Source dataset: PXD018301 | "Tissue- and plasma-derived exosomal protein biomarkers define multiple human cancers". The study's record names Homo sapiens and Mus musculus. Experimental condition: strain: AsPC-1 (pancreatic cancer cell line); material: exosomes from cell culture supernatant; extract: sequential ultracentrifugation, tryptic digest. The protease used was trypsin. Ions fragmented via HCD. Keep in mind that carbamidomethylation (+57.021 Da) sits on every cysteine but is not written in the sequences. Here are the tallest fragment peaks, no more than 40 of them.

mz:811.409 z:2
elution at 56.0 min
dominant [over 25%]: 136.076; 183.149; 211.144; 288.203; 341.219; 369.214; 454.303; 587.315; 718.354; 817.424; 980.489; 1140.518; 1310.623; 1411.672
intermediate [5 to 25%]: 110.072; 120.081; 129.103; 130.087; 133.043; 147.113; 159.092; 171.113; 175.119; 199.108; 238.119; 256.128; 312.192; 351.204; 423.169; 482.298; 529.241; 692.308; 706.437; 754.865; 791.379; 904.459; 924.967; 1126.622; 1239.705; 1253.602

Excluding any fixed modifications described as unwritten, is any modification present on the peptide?
No, there is none to report.

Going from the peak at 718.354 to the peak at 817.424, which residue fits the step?
The gap equals 99.070 and corresponds to valine (V), which has a residue mass of 99.068.

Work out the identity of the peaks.
133.043 imm(C(cam)), 136.076 imm(Y), 171.113 GI internal, 175.119 y(1), 183.149 a(2), 199.108 PT internal, 211.144 b(2), 238.119 PTG-H2O internal, 256.128 PTG internal, 288.203 y(2), 312.192 b(3), 341.219 a(4), 351.204 b(4)-H2O, 369.214 b(4), 423.169 CYV internal, 454.303 a(5), 482.298 b(5), 529.241 PTGIC internal, 587.315 y(5), 692.308 PTGICY internal, 718.354 y(6), 754.865 y(13)(2+), 817.424 y(7), 904.459 b(8), 980.489 y(8), 1140.518 y(9), 1253.602 y(10), 1310.623 y(11), 1411.672 y(12)

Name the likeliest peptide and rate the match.
LPTGICYVMPSDLR - high